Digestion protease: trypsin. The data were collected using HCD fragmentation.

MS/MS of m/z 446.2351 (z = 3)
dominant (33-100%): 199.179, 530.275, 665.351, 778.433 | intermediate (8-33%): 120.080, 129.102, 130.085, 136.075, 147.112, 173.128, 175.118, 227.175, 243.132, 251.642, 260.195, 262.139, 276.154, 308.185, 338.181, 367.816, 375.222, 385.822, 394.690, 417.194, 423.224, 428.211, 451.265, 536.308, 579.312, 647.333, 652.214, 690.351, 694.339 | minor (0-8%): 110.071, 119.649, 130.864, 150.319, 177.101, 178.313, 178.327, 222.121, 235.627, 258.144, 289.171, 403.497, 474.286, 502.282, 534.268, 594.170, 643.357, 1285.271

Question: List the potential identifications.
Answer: MRELLDGFIDK
Certainty: 99%

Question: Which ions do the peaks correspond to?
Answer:
  530.28 b4
  120.08 F immonium
  579.31 y5
  694.34 y6
  147.11 y1
  262.14 y2
  417.19 b3
  375.22 y3
  129.10 y1-H2O
  130.09 y1-NH3
  643.36 b5
  502.28 a4

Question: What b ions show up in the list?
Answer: b3, b4 and b5.